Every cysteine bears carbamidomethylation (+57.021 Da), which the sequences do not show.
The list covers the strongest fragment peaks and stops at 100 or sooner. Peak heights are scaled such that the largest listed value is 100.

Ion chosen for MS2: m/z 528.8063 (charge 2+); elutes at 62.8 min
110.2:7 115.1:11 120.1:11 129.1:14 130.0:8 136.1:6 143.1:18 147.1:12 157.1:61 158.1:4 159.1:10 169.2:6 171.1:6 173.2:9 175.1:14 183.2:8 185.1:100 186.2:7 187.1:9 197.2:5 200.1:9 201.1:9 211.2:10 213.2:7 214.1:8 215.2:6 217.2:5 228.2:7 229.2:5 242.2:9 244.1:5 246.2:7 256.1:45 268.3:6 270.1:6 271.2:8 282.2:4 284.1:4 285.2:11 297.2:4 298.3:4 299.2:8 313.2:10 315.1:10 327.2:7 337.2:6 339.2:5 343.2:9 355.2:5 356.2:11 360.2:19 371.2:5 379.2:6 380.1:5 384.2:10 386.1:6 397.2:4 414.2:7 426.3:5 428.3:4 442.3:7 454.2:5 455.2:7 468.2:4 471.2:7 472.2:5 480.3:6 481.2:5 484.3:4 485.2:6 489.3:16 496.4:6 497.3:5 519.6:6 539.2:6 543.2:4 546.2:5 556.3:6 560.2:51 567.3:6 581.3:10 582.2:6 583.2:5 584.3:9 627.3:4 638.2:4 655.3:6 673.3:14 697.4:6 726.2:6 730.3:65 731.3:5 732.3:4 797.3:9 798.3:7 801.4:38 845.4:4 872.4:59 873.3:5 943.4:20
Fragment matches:
147.1  y1 +K
246.2  y2 +V
360.2  y3 +N
489.3  y4 +E
560.2  y5 +A
673.3  y6 +I
730.3  y7 +G
801.4  y8 +A
872.4  y9 +A
943.4  y10 +A
185.1  b2 +LA
256.1  b3 +A
327.2  b4 +A
384.2  b5 +G
697.4  b8 +IAE
129.1  y1-H2O
343.2  y3-NH3
471.2  y4-H2O
543.2  y5-NH3
655.3  y6-H2O
157.1  a2
299.2  a4
731.3  y7+i
873.3  y9+i
Best candidate: LAAAGIAENVK, 99%
Mods: none | Matched intensity: 53% | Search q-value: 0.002 | Stretches of unproven order: none

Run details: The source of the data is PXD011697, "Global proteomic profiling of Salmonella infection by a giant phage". Sample origin: Salmonella phage SPN3US. Sample conditions: material: cells; medium: M9CA medium with glucose. Enzymatic digestion was performed using trypsin. Measurements were performed with Orbitrap Fusion Lumos as the instrument. The fragment scans are low resolution (about ±0.5 m/z).